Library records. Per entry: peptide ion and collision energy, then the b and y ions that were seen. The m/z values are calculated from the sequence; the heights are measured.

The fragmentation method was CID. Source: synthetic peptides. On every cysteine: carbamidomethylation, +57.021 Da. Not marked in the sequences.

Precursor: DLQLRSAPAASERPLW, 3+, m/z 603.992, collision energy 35
205.10	60	y1
229.12	30	b2
357.18	30	b3
392.72	180	b7^2
394.21	80	y6^2
415.23	190	y3
429.73	90	y7^2
441.25	120	b8^2
470.26	10	b4
476.76	300	b9^2
512.28	709	b10^2
513.77	669	y9^2
549.29	40	y10^2
555.80	330	b11^2
571.34	150	y4
592.81	70	y11^2
620.32	80	b12^2
626.36	40	b5
670.86	30	y12^2
698.37	759	b13^2
700.38	250	y5
713.39	30	b6
727.40	150	y13^2
746.90	20	b14^2
784.43	589	b7
787.41	480	y6
791.43	120	y14^2
803.44	999	b15^2
858.45	170	y7
929.48	40	y8
952.52	80	b9
1023.56	50	b10
1026.54	140	y9

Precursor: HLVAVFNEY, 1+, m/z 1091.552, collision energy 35
350.22	60	b3
421.26	210	b4
425.17	10	y3
520.32	470	b5
572.24	40	y4
667.39	390	b6
671.30	30	y5
742.34	50	y6
781.44	270	b7
841.41	80	y7
910.48	999	b8
954.49	20	y8

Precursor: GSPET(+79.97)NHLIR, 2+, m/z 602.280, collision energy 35
175.12	30	y1
288.20	60	y2
371.16	10	b4
401.29	60	y3
402.14	10	b7^2
417.21	10	y6^2
481.73	480	y7^2
515.22	10	b9^2
530.25	999	y8^2
538.35	70	y4
573.77	50	y9^2
652.39	70	y5
803.27	20	b7
833.40	30	y6
916.36	30	b8
962.45	10	y7
1029.44	40	b9
1059.50	10	y8

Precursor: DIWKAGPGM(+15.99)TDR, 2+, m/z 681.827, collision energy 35
415.20	139	b3
474.73	232	y9^2
543.29	93	b4
567.77	534	y10^2
595.25	70	y5
614.33	349	b5
624.31	209	y11^2
671.35	139	b6
692.30	186	y6
749.32	929	y7
820.36	999	y8
948.46	186	y9
1134.54	46	y10
1188.54	93	b11

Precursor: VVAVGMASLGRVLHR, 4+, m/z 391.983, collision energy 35
199.14	170	b2
270.18	20	b3
284.18	10	y7^3
313.19	140	y8^3
336.87	130	y9^3
369.25	190	b4
380.55	30	y10^3
399.56	30	y11^3
425.77	80	y7^2
426.27	120	b5
432.58	60	y12^3
456.26	999	y13^3
469.29	240	y8^2
489.29	90	y14^3
504.81	200	y9^2
557.31	90	b6
570.83	20	b12^2
598.84	410	y11^2
628.35	20	b7
648.37	20	y12^2

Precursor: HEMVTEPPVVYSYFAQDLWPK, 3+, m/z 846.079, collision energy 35
244.17	30	y2
430.24	190	y3
560.28	20	b10^2
641.81	20	b11^2
658.36	50	y5
685.33	30	b12^2
709.34	10	y11^2
727.31	60	b6
758.88	20	y12^2
766.86	20	b13^2
786.41	50	y6
857.45	50	y7
875.91	70	b15^2
905.46	30	y15^2
939.94	70	b16^2
997.45	40	b17^2
1004.52	60	y8
1020.48	30	b9
1054.00	659	b18^2
1119.55	20	b10
1147.04	999	b19^2
1167.58	20	y9

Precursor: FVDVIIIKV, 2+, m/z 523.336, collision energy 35
246.18	170	y2
247.14	250	b2
359.27	100	y3
362.17	60	b3
449.80	10	y8^2
461.24	140	b4
464.80	999	b8^2
472.35	160	y4
574.32	370	b5
585.43	170	y5
684.50	50	y6
687.41	230	b6
799.53	759	y7
800.49	959	b7
928.59	170	b8

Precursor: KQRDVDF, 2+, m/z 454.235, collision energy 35
166.09	120	y1
257.16	10	b2
264.65	30	b4^2
281.11	50	y2
314.18	60	b5^2
326.16	10	y5^2
371.70	999	b6^2
380.18	50	y3
390.19	30	y6^2
413.26	50	b3
528.29	90	b4
627.36	60	b5
651.31	80	y5
742.38	40	b6
779.37	150	y6

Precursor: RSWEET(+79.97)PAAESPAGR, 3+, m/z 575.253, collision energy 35
175.12	20	y1
200.62	70	y4^2
215.61	20	b3^2
232.14	40	y2
244.14	70	b2
280.13	30	b4^2
303.18	30	y3
308.66	50	y6^2
344.66	160	b5^2
379.69	20	y8^2
400.23	529	y4
428.22	450	y9^2
430.22	50	b3
435.16	180	b6^2
483.69	110	b7^2
487.26	779	y5
518.73	130	y10^2
519.21	739	b8^2
554.73	999	b9^2
559.26	90	b4
583.25	40	y11^2
616.30	959	y6
619.25	490	b10^2
647.77	50	y12^2
662.76	290	b11^2
687.34	639	y7
688.30	290	b5
711.29	60	b12^2
740.81	50	y13^2
746.81	50	b13^2
758.38	50	y8
775.32	40	b14^2
784.32	10	y14^2
855.43	30	y9
869.32	60	b6
966.37	30	b7
1036.45	10	y10
1037.41	120	b8
1108.45	50	b9
1324.52	20	b11

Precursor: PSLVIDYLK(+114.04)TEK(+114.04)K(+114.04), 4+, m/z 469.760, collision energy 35
185.09	20	b2
252.15	30	y2^2
261.16	80	y1
298.18	50	b3
316.67	10	y3^2
325.85	20	y5^3
363.54	90	y6^3
367.20	170	y4^2
397.24	330	b4
417.89	370	y7^3
456.24	240	y8^3
488.26	999	y5^2
493.93	40	y9^3
503.29	100	y2
510.33	130	b5
526.95	20	y10^3
539.29	30	b12^3
544.81	669	y6^2
564.65	10	y11^3
572.32	30	b9^2
625.36	340	b6
626.34	689	y7^2
632.34	30	y3
683.85	240	y8^2
687.37	10	b11^2
733.38	40	y4
740.39	20	y9^2
788.42	220	b7
789.93	110	y10^2
901.50	20	b8

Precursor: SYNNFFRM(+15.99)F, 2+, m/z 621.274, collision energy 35
251.10	206	b2
313.12	337	y2
365.15	54	b3
439.20	22	y6^2
465.22	76	b7^2
469.22	999	y3
479.19	271	b4
496.23	445	y7^2
538.73	749	b8^2
577.76	98	y8^2
616.29	185	y4
626.26	65	b5
763.36	543	y5
773.33	141	b6
877.40	434	y6
929.43	456	b7
991.45	673	y7
1076.46	87	b8

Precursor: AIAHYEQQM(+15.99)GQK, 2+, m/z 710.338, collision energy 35
256.17	10	b3
275.17	20	y2
332.19	90	y3
393.22	160	b4
407.20	10	b7^2
471.23	20	b8^2
479.23	50	y4
514.23	50	y8^2
544.75	30	b9^2
556.29	250	b5
573.26	90	b10^2
582.76	999	y9^2
607.29	70	y5
618.28	579	y10^2
637.29	40	b11^2
674.82	140	y11^2
685.33	260	b6
735.35	140	y6
813.39	140	b7
864.39	460	y7
941.45	160	b8
1027.45	649	y8
1088.48	150	b9
1145.50	40	b10
1164.51	90	y9
1235.55	70	y10
1273.56	60	b11

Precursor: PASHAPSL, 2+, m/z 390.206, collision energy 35
132.10	60	y1
169.10	70	b2
219.13	120	y2
232.62	20	b5^2
256.13	30	b3
281.14	60	b6^2
306.16	20	y6^2
316.19	999	y3
324.66	549	b7^2
464.23	699	b5
561.28	60	b6
611.31	150	y6
648.31	180	b7
682.35	90	y7